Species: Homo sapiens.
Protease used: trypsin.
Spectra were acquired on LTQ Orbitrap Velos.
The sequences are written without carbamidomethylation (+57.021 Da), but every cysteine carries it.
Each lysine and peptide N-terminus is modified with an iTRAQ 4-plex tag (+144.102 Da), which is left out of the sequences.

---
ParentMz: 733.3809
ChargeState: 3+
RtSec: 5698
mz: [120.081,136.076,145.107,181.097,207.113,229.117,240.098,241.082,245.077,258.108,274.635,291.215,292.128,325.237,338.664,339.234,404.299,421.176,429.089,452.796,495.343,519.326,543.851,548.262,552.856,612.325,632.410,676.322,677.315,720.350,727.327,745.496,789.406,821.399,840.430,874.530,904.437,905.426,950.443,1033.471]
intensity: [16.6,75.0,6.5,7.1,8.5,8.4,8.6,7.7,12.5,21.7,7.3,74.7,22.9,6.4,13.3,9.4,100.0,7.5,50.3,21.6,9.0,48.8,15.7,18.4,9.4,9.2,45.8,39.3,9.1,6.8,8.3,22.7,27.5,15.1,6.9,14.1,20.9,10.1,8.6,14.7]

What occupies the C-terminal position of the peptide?
K = lysine.

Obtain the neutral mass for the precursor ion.
2197.121 Da. Working: subtract the proton mass 1.00728 from the m/z, then multiply by 3.

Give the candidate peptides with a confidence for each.
  M(+15.99)QQQLDEYQELLDIK	99%

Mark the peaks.
291.215 y(1)
404.299 y(2)
519.326 y(3)
632.410 y(4)
745.496 y(5)
874.530 y(6)
548.262 b(3)
676.322 b(4)
789.406 b(5)
904.437 b(6)
1033.471 b(7)
612.325 b(4)-CH4SO
840.430 b(6)-CH4SO
229.117 int LD
240.098 int QE-H2O
245.077 int DE
258.108 int QE
292.128 int YQ
421.176 int EYQ
136.076 imm. Y
145.107 tag ion
677.315 b(4) isotope
905.426 b(6) isotope

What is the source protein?
Prelamin-A/C (LMNA, P02545), residues 352 to 366.

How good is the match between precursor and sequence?
The mass error is +1.3 ppm, as the calculated m/z is 733.3799.